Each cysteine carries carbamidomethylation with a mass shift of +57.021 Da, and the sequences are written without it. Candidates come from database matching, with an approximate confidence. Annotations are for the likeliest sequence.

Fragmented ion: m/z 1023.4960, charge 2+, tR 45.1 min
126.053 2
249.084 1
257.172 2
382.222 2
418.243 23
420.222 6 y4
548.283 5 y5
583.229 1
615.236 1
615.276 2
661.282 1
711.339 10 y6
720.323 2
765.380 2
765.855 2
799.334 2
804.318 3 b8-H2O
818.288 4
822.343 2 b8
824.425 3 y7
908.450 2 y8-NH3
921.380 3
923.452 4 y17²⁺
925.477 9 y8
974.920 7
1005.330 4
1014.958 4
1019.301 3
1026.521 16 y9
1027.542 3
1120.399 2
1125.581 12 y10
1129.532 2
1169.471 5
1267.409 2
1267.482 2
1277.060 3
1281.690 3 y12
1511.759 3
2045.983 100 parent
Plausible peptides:
  TVSTM[Oxidation]NDGVVTTLYQSTGR, probability 0.99
PTMs: oxidation on M5 | Chemical formula: C84H140N24O33S | Calculated monoisotopic mass: 2044.9735 Da | Intensity explained: 67% | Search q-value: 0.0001 | Measured neutral mass: 2044.977 Da | Stretches of unproven order: T1-V2, S3-D7, S16-R19

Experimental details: Sample conditions: organism: Physcomitrella patens. Proteolysis: trypsin. Acquisition was done on TripleTOF 5600.